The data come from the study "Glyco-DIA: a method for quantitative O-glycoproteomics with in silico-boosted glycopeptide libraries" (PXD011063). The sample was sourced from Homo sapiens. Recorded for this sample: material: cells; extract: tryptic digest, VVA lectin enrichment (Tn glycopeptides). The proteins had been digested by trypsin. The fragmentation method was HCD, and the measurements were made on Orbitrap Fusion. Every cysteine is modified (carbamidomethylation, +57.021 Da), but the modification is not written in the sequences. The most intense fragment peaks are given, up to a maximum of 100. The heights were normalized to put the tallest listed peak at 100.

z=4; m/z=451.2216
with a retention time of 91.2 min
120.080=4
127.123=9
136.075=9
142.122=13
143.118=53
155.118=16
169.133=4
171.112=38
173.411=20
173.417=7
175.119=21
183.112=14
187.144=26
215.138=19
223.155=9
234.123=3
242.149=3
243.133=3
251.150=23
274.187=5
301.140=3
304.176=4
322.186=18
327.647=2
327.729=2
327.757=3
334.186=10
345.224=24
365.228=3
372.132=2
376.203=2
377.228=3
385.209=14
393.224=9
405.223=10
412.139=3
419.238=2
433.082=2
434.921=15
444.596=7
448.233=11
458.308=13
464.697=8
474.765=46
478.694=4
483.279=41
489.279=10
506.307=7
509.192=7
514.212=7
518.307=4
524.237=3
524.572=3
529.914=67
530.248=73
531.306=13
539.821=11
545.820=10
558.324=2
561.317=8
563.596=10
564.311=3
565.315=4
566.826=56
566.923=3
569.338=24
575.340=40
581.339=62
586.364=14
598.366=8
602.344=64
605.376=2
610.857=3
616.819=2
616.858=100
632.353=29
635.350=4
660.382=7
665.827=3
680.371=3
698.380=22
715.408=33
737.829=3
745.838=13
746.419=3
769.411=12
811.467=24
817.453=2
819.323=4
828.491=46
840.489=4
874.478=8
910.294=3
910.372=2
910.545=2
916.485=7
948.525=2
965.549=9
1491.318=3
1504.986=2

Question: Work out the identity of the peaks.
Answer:
mz,ion
175.119,y1
448.233,y3
561.317,y4
632.353,y5
769.411,y6
385.209,y6^2+
916.485,y7
665.827,y10^2+
745.838,y11^2+
529.914,y12^3+
563.596,y13^3+
215.138,b2
187.144,a2
120.080,immonium F
136.075,immonium Y
530.248,y12^3+ isotope

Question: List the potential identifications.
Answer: ITPCNHYFHALCLR, firm, 99%

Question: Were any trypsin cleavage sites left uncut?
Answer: The peptide contains none.

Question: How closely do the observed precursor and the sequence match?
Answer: That is an error of +1.2 ppm, since the calculated m/z is 451.2211.

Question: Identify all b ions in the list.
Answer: b2.

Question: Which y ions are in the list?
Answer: y1, y3, y4, y5, y6, y7, y10, y11, y12 and y13.